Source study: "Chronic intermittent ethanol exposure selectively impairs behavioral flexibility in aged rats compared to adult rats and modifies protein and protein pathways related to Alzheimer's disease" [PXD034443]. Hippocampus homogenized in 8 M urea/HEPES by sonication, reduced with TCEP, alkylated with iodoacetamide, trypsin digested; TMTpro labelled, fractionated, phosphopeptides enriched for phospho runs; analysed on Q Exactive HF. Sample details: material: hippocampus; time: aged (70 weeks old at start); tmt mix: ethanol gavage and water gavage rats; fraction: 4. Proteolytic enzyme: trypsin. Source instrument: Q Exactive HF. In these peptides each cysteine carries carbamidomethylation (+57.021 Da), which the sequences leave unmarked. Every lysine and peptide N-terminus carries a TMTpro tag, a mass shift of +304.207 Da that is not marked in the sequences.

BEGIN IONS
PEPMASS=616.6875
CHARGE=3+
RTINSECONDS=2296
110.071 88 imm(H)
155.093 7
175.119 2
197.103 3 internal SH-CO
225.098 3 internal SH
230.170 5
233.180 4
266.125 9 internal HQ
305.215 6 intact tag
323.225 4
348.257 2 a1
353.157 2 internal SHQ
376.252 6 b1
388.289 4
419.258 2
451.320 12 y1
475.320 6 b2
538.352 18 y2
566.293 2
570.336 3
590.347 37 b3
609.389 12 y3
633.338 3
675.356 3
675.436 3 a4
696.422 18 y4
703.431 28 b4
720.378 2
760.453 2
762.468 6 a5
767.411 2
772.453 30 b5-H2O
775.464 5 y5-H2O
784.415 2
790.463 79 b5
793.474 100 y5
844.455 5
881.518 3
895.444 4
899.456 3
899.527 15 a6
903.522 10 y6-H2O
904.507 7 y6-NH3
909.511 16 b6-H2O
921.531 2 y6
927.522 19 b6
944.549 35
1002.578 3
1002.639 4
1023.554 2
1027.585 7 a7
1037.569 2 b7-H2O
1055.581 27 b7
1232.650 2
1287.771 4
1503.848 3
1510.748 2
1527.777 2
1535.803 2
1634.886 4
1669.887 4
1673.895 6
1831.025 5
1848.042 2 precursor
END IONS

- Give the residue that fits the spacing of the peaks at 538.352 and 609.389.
  That is a gap of 71.037, so it matches alanine (A) (residue mass 71.037).

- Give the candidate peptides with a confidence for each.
  AVDLSHQPSASK (confident, 99%)

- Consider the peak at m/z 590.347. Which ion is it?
  The ion at m/z 590.347 is b3, corresponding to the first 3 residues (AVD), charge 1+.

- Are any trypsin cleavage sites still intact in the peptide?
  Count: 0.